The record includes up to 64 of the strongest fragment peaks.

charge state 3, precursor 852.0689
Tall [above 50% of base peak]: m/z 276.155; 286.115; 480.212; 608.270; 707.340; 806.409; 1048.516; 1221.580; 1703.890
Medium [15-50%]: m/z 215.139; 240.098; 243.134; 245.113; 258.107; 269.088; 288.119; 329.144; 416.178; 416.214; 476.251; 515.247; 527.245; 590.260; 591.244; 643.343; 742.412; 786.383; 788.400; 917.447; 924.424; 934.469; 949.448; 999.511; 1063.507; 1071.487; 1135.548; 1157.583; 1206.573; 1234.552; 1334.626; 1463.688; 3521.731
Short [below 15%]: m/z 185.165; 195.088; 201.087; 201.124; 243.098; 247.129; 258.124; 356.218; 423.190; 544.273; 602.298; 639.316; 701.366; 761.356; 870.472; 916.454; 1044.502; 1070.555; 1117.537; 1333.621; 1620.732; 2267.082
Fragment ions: 276.155 (y2) | 423.190 (y3) | 480.212 (y4) | 608.270 (y5) | 707.340 (y6) | 806.409 (y7) | 934.469 (y8) | 1063.507 (y9) | 1221.580 (y11) | 286.115 (b3) | 761.356 (b7) | 924.424 (b8) | 1071.487 (b9) | 1234.552 (b10) | 1333.621 (b11) | 1620.732 (b14) | 416.214 (y4-CH4SO) | 544.273 (y5-CH4SO) | 590.260 (y5-H2O) | 591.244 (y5-NH3) | 643.343 (y6-CH4SO) | 742.412 (y7-CH4SO) | 788.400 (y7-H2O) | 870.472 (y8-CH4SO) | 916.454 (y8-H2O) | 917.447 (y8-NH3) | 999.511 (y9-CH4SO) | 1157.583 (y11-CH4SO) | 269.088 (b3-NH3) | 527.245 (b9-H2O(2+)) | 201.087 (int AE) | 240.098 (int EQ-H2O) | 258.107 (int EQ) | 288.119 (int SAE) | 329.144 (int AEQ) | 416.178 (int SAEQ) | 476.251 (int PSYK) | 602.298 (int YKYF) | 639.316 (int PSYKY) | 786.383 (int PSYKYF)
Peptide: NGNPSYKYFYVSAEQVVQGM(ox)KE [99%]
Modifications: oxidation on M20 | Calculated monoisotopic mass: 2553.1846 Da | Mass error: +0.1 ppm | Matched intensity: 68% | Backbone bonds with an ion: 14 of 21 | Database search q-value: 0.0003 | Source protein: Thioredoxin domain-containing protein 12 (TXNDC12, O95881) | Position in protein: 132-153 | Organism: Homo sapiens

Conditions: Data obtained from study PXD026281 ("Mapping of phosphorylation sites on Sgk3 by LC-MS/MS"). organism=Homo sapiens. Affinity- and ion-exchange-purified Sgk3 was reduced, alkylated with iodoacetamide, digested with GluC in urea/ammonium bicarbonate, and desalted on C18 stagetips. Nano-LC on a C18 column with a 60 min gradient, then data-dependent HCD on a Q Exactive HF or HF-X. Recorded for this sample: strain: HEK 293T cells (expression host); material: purified recombinant Sgk3 protein; extract: GluC digest. The digestion used Glu-C. Charge deconvolution was applied to those fragments whose charge was readable.